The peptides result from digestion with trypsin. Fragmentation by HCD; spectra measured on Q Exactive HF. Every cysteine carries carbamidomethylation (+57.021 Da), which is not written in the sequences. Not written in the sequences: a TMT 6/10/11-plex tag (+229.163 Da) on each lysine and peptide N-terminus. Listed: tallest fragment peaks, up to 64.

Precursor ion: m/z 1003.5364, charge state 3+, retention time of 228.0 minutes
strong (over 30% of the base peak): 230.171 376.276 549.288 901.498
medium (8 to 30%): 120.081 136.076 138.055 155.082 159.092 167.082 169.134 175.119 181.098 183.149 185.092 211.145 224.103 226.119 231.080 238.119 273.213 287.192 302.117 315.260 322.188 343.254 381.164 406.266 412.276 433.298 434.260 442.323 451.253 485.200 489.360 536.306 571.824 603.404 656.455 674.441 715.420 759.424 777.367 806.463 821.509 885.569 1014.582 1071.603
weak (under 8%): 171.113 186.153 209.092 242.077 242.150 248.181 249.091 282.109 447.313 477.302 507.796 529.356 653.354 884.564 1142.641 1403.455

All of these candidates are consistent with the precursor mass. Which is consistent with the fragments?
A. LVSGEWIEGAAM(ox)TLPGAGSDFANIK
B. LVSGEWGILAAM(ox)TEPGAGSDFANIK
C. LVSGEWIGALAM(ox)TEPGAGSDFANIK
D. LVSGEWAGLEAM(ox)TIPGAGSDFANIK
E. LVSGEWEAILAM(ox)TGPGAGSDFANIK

The peptide is LVSGEWIGALAM(ox)TEPGAGSDFANIK (C).

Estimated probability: 99%
Interpreted peaks: 376.28 (y1) | 230.17 (whole tag) | 901.50 (b6) | 159.09 (immonium W) | 715.42 (b5) | 603.40 (y3) | 489.36 (y2) | 343.25 (b1) | 120.08 (immonium F) | 442.32 (b2) | 674.44 (y4) | 1014.58 (b7) | 1071.60 (b8) | 226.12 (internal PGA) | 315.26 (a1) | 821.51 (y5) | 485.20 (internal PGAGSD) | 653.35 (y11^2) | 529.36 (b3) | 1142.64 (b9) | 242.15 (internal IGA)